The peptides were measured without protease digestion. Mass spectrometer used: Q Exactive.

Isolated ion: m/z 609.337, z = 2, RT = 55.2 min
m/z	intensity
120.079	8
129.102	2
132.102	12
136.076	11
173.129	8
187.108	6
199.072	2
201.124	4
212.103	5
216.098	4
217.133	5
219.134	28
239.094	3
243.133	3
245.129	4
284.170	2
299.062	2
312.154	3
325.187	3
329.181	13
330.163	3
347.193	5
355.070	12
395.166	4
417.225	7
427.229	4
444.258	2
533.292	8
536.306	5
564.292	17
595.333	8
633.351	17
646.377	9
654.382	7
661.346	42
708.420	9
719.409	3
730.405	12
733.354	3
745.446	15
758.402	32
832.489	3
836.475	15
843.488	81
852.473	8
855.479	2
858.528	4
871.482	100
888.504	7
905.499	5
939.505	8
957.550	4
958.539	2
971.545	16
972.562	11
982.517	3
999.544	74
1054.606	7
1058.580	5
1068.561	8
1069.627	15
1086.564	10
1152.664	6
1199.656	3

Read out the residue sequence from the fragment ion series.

The precursor ion at m/z 609.337 carries charge 2+, so its neutral mass is 1216.659 Da.

Reading the y ions from the C-terminus, with water plus a proton (19.018) as the start:
y1 132.102: +113.084 = L/I
y2 219.134: +87.032 = S
y3 347.193: +128.059 = Q
y? 654.382: +307.189 = unidentified residues
y? 957.550: +303.168 = a gap consistent with F + R
y? 1054.606: +97.056 = P
Gap between the last y ion and the whole peptide (MH+): 163.06 = Y

Start at 1.007 (a proton) and follow the b series from the N-terminus:
b? 417.225: +416.218 = unidentified residues
b? 564.292: +147.067 = F
b? 661.346: +97.054 = P
b? 758.402: +97.056 = P
b? 871.482: +113.080 = L/I
b? 999.544: +128.062 = Q
b? 1086.564: +87.020 = S
MH+ minus water minus the last b ion: 113.09 = L/I

Between the cleavages of b 417.225 and y 957.550, by the precursor mass: 156.10 = R

It matches YPRFPPIQSI, which is 1216.660 Da by calculation. These steps cannot tell L from I.

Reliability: 0.99
Interpreted peaks: 132.10 (y1), 219.13 (y2), 347.19 (y3), 654.38 (y6), 957.55 (y8), 1054.61 (y9), 417.23 (b3), 564.29 (b4), 661.35 (b5), 758.40 (b6), 871.48 (b7), 999.54 (b8), 1086.56 (b9), 201.12 (y2-H2O), 329.18 (y3-H2O), 330.16 (y3-NH3), 982.52 (b8-NH3), 1068.56 (b9-H2O), 633.35 (a5), 730.41 (a6), 843.49 (a7), 971.55 (a8), 1058.58 (a9), 216.10 (internal QS), 217.13 (internal FP-CO), 245.13 (internal FP), 595.33 (internal PRFPP), 708.42 (internal PRFPPI), 120.08 (imm(F)), 136.08 (imm(Y))